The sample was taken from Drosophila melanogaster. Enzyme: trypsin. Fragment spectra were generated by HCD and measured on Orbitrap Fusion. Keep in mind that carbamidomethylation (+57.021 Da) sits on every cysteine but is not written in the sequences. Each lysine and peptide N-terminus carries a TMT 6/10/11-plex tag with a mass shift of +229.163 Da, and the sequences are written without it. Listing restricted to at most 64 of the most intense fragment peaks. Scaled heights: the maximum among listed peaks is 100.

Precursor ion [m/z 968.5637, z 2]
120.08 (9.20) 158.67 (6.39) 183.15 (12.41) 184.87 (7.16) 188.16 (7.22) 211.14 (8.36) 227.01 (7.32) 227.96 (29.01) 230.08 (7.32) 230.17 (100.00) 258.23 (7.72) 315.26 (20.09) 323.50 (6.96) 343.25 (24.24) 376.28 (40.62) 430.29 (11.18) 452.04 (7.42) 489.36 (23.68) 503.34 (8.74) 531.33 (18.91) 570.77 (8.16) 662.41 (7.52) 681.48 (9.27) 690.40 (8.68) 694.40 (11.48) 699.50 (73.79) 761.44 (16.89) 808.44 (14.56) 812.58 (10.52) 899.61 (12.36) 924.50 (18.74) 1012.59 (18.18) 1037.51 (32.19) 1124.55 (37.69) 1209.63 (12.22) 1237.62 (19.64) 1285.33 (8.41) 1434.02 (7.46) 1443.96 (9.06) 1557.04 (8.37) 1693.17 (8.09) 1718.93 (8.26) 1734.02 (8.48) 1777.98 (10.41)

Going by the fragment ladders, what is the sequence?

The precursor is at m/z 968.5637, its charge is 2+, and its neutral mass is 1935.113 Da.

y ions in order from the C-terminus, measured from water plus a proton (19.018):
y1 376.28: +357.26 = K(+229.16)
y2 489.36: +113.08 = L/I
y4 699.50: +210.14 = tentatively L/I + P, order unknown
y5 812.58: +113.08 = L/I
y6 899.61: +87.03 = S
How far from the last y ion to MH+? 1036.51 = a stretch of undetermined residues

Start at 1.007 (a proton) and follow the b series from the N-terminus:
b1 343.25: +342.24 = L/I with the terminal +229.16
b2 430.29: +87.04 = S
b3 531.33: +101.04 = T
b4 694.40: +163.07 = Y
b5 808.44: +114.04 = N
b7 1037.51: +229.07 = tentatively D + N, order unknown
b8 1124.55: +87.04 = S
b9 1237.62: +113.07 = L/I

Putting the steps together: LSTYN[229.07]SL[210.14]LK. This is not a full sequence. Any L could be I.

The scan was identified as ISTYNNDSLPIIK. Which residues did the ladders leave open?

229.07 Da is ND, whose residues add up to 229.070.
210.14 Da is PI, whose residues add up to 210.137.
Whole peptide: calculated 1935.108 Da, measured 1935.113.

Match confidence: firm
Matched peaks: 183.15 [LP-CO internal] | 211.14 [LP internal] | 230.08 [ND internal] | 230.17 [whole tag] | 315.26 [a1] | 343.25 [b1] | 376.28 [y1] | 430.29 [b2] | 489.36 [y2] | 503.34 [a3] | 531.33 [b3] | 681.48 [y4-H2O] | 694.40 [b4] | 699.50 [y4] | 808.44 [b5] | 812.58 [y5] | 899.61 [y6] | 1037.51 [b7] | 1124.55 [b8] | 1209.63 [a9] | 1237.62 [b9]